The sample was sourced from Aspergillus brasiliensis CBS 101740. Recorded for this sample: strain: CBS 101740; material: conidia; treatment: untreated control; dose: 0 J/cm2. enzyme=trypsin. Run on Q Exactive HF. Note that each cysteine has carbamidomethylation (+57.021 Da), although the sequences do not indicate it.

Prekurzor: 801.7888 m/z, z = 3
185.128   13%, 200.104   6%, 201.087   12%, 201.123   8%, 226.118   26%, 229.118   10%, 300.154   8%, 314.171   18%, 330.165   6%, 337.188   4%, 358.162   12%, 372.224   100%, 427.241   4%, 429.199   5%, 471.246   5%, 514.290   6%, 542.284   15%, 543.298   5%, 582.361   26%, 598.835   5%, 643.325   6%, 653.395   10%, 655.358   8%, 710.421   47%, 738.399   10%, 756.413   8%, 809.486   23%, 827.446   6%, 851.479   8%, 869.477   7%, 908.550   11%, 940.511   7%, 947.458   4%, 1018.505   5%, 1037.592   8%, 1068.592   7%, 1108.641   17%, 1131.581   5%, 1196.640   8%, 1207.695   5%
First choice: LAEIDLTLAQQVAEVVGAPIPQK
Confidence: 99%
Modified residues: none
Elemental formula: C108H183N27O34
Calculated mass: 2402.3421 Da
Precursor mass error: +1.0 ppm
Cleavages seen: 15 of 22
Precursor neutral mass: 2402.345 Da
Peak annotations: 372.224 y(3), 710.421 y(7), 226.118 PQ internal, 582.361 y(5), 809.486 y(8), 314.171 b(3), 1108.641 y(11), 542.284 b(5), 185.128 b(2), 201.087 AE internal, 358.162 EID internal, 908.550 y(9), 653.395 y(6), 738.399 b(7)-H2O, 229.118 ID internal, 655.358 b(6), 201.123 ID-CO internal, 756.413 b(7), 300.154 VAE internal, 851.479 b(8)-H2O, 1196.640 b(11), 1037.592 y(10), 1068.592 b(10), 330.165 DLT internal, 200.104 AQ internal, 514.290 a(5), 1207.695 y(12), 471.246 EIDL internal, 429.199 AEID internal